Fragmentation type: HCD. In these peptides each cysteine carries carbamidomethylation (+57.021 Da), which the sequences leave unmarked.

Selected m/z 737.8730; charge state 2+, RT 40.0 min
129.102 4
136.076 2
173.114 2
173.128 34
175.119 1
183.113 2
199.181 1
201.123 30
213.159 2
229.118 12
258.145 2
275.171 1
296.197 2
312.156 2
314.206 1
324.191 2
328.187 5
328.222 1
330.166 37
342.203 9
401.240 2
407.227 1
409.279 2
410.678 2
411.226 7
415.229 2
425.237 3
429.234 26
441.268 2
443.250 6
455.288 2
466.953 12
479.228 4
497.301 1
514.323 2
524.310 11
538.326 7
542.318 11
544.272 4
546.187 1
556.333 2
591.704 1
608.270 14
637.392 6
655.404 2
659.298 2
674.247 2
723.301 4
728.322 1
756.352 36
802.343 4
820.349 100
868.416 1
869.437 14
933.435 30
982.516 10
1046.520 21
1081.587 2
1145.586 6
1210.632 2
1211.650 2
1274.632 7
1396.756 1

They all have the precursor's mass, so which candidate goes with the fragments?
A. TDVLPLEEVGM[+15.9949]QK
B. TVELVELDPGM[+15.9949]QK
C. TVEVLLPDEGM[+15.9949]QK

C, sequence TVEVLLPDEGM[+15.9949]QK. Ion matches (b and y): 4 for A, 9 for B and 15 for C.

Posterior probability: 0.90
Fragment assignments: {"275.17": "y2", "479.23": "y4", "608.27": "y5", "723.30": "y6", "820.35": "y7", "410.68": "y7 2+", "933.44": "y8", "1046.52": "y9", "1145.59": "y10", "1274.63": "y11", "201.12": "b2", "330.17": "b3", "429.23": "b4", "542.32": "b5", "655.40": "b6", "129.10": "y1-H2O", "258.15": "y2-NH3", "415.23": "y4-CH4SO", "544.27": "y5-CH4SO", "659.30": "y6-CH4SO", "756.35": "y7-CH4SO", "802.34": "y7-H2O", "869.44": "y8-CH4SO", "982.52": "y9-CH4SO", "1081.59": "y10-CH4SO", "1210.63": "y11-CH4SO", "183.11": "b2-H2O", "312.16": "b3-H2O", "411.23": "b4-H2O", "524.31": "b5-H2O", "637.39": "b6-H2O", "173.13": "a2", "401.24": "a4", "514.32": "a5", "213.16": "VL internal", "229.12": "VE internal", "324.19": "EVL-H2O internal", "328.19": "VEV internal", "342.20": "EVL internal", "441.27": "VEVL internal", "455.29": "EVLL internal", "546.19": "PDEGM[+15.9949] internal", "674.25": "PDEGM[+15.9949]Q internal"}